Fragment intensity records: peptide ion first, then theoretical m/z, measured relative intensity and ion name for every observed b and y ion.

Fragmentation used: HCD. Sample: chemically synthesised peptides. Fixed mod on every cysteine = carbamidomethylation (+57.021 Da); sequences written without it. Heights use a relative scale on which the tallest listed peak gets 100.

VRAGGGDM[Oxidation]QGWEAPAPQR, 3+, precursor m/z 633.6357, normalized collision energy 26
peak(175.119, 2) y1+
peak(200.619, 3) y3++
peak(256.177, 3) b2+
peak(284.664, 23) y5++
peak(303.178, 1) y2+
peak(320.182, 9) y6++
peak(327.214, 1) b3+
peak(380.674, 5) b8++
peak(384.235, 1) b4+
peak(384.704, 3) y7++
peak(400.230, 15) y3+
peak(444.703, 4) b9++
peak(471.267, 5) y4+
peak(473.214, 15) b10++
peak(477.743, 3) y8++
peak(498.278, 2) b6+
peak(566.254, 24) b11++
peak(568.320, 100) y5+
peak(613.305, 8) b7+
peak(630.775, 32) b12++
peak(639.357, 42) y6+
peak(666.294, 23) b13++
peak(714.820, 1) b14++
peak(760.341, 7) b8+
peak(768.400, 53) y7+
peak(888.399, 10) b9+
peak(945.421, 20) b10+
peak(954.479, 10) y8+
peak(1011.501, 10) y9+
peak(1131.500, 7) b11+
peak(1139.559, 1) y10+
peak(1260.543, 4) b12+
peak(1331.580, 6) b13+

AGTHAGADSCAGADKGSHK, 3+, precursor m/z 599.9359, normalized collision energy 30
peak(147.113, 49) y1+
peak(341.151, 21) b8++
peak(367.172, 41) b4+
peak(400.206, 26) y8++
peak(428.225, 32) y4+
peak(435.725, 24) y9++
peak(438.210, 61) b5+
peak(500.201, 19) b11++
peak(515.740, 33) y10++
peak(528.712, 22) b12++
peak(556.320, 25) y5+
peak(559.256, 33) y11++
peak(652.288, 20) y13++
peak(671.347, 34) y6+
peak(680.799, 94) y14++
peak(681.295, 93) b8+
peak(716.318, 100) y15++
peak(768.327, 30) b9+
peak(784.847, 37) y16++
peak(799.406, 93) y8+
peak(826.348, 45) b18++
peak(870.443, 55) y9+
peak(928.358, 21) b10+

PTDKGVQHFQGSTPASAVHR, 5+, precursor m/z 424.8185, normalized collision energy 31
peak(156.593, 8) y2++
peak(175.119, 34) y1+
peak(199.108, 10) b2+
peak(206.127, 14) y3++
peak(241.645, 10) y4++
peak(246.473, 18) y7+++
peak(250.129, 2) b5++
peak(285.161, 13) y5++
peak(312.178, 63) y2+
peak(314.135, 5) b3+
peak(320.680, 7) y6++
peak(328.174, 2) y10+++
peak(369.206, 53) y7++
peak(370.860, 10) y11+++
peak(380.193, 16) b10+++
peak(399.200, 18) b11+++
peak(411.246, 57) y3+
peak(419.730, 6) y8++
peak(428.211, 13) b12+++
peak(432.222, 28) b8++
peak(442.230, 6) b4+
peak(461.893, 4) b13+++
peak(482.283, 43) y4+
peak(491.757, 11) y10++
peak(499.251, 5) b5+
peak(505.756, 13) b9++
peak(569.315, 100) y5+
peak(569.786, 16) b10++
peak(598.296, 31) b11++
peak(640.353, 40) y6+
peak(641.812, 30) b12++
peak(692.336, 27) b13++
peak(726.378, 5) b7+
peak(737.405, 22) y7+
peak(776.381, 5) b15++
peak(863.437, 5) b8+
peak(1010.505, 3) b9+

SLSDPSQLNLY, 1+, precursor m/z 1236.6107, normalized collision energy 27
peak(201.123, 2) b2+
peak(288.155, 1) b3+
peak(403.182, 6) b4+
peak(409.208, 4) y3+
peak(500.235, 4) b5+
peak(522.292, 3) y4+
peak(587.267, 5) b6+
peak(650.351, 13) y5+
peak(715.326, 53) b7+
peak(737.383, 2) y6+
peak(828.410, 100) b8+
peak(834.436, 95) y7+
peak(942.453, 46) b9+
peak(949.463, 12) y8+
peak(1036.495, 9) y9+
peak(1055.537, 92) b10+

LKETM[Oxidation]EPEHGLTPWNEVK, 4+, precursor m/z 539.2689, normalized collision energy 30
peak(147.113, 71) y1+
peak(242.186, 16) b2+
peak(246.181, 38) y2+
peak(371.229, 7) b3+
peak(374.681, 12) b6++
peak(375.224, 12) y3+
peak(386.703, 100) y6++
peak(489.267, 94) y4+
peak(584.769, 52) b10++
peak(619.312, 11) b5+
peak(641.311, 68) b11++
peak(675.346, 61) y5+
peak(680.995, 14) y17+++
peak(691.835, 71) b12++
peak(703.857, 13) y12++
peak(740.361, 9) b13++
peak(772.399, 67) y6+

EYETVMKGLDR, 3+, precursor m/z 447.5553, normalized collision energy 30
peak(175.119, 22) y1+
peak(290.146, 5) y2+
peak(293.113, 6) b2+
peak(294.677, 16) y5++
peak(360.197, 25) y6++
peak(403.230, 4) y3+
peak(409.731, 17) y7++
peak(460.251, 100) y4+
peak(460.255, 100) y8++
peak(524.776, 20) y9++
peak(588.346, 34) y5+
peak(606.308, 4) y10++
peak(719.387, 36) y6+
peak(818.455, 5) y7+
peak(919.503, 1) y8+

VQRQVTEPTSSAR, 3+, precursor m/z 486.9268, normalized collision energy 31
peak(175.119, 6) y1+
peak(228.134, 5) b2+
peak(246.156, 2) y2+
peak(256.651, 5) b4++
peak(261.138, 1) y5++
peak(306.185, 4) b5++
peak(309.664, 59) y6++
peak(333.188, 7) y3+
peak(356.709, 8) b6++
peak(384.235, 4) b3+
peak(420.220, 30) y4+
peak(421.230, 10) b7++
peak(469.756, 1) b8++
peak(512.294, 14) b4+
peak(521.268, 33) y5+
peak(607.312, 3) b11++
peak(611.362, 16) b5+
peak(616.323, 10) y11++
peak(618.321, 100) y6+
peak(642.831, 1) b12++
peak(680.352, 9) y12++
peak(712.410, 14) b6+
peak(747.363, 11) y7+
peak(841.453, 38) b7+
peak(848.411, 6) y8+
peak(947.479, 1) y9+